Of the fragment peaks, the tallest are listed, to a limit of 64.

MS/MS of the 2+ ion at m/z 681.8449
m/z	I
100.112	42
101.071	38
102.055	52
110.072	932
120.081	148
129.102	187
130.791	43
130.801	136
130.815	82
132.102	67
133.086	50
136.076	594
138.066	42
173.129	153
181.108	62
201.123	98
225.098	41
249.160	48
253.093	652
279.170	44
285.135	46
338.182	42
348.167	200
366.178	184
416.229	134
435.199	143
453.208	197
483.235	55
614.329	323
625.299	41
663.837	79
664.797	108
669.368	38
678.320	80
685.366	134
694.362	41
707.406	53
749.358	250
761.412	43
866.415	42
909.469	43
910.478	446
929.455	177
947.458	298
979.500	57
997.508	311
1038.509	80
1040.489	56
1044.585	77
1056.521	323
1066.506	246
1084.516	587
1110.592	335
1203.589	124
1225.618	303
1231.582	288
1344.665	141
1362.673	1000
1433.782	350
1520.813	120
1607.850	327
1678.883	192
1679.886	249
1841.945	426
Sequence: HDISPQAPTHFL 99%
Modifications: none
Formula: C62H91N17O18
Monoisotopic mass: 1361.6728 Da
Explained intensity: 69%
From protein: Adenosine 5'-monophosphoramidase HINT1 (HINT1, P49773)
Residues: 42-53
Order not fixed by the main ion series: P5-Q6, P8-T9
Annotation: 101.07 = imm Q, 110.07 = imm H, 120.08 = imm F, 132.10 = y_1, 173.13 = internal IS-CO, 201.12 = internal IS, 225.10 = a_2, 253.09 = b_2, 279.17 = y_2, 285.14 = internal HF, 338.18 = a_3, 348.17 = b_3-H2O, 366.18 = b_3, 416.23 = y_3, 435.20 = b_4-H2O, 453.21 = b_4, 483.24 = internal PTHF, 614.33 = y_5, 678.32 = b_6, 685.37 = y_6, 749.36 = b_7, 910.48 = y_8, 929.46 = b_9-H2O, 947.46 = b_9, 979.50 = y_9-H2O, 997.51 = y_9, 1056.52 = a_10, 1066.51 = b_10-H2O, 1084.52 = b_10, 1110.59 = y_10, 1203.59 = a_11, 1225.62 = y_11, 1231.58 = b_11, 1362.67 = precursor

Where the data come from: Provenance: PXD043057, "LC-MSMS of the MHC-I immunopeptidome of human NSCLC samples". The sample was obtained from Homo sapiens. Experimental condition: material: lung tumor tissue; clinical group: non-small cell lung carcinoma; extract: MHC class I immunoprecipitation (W6/32), eluted peptides. The samples were not digested with a protease. Note that the instrument was orbitrap.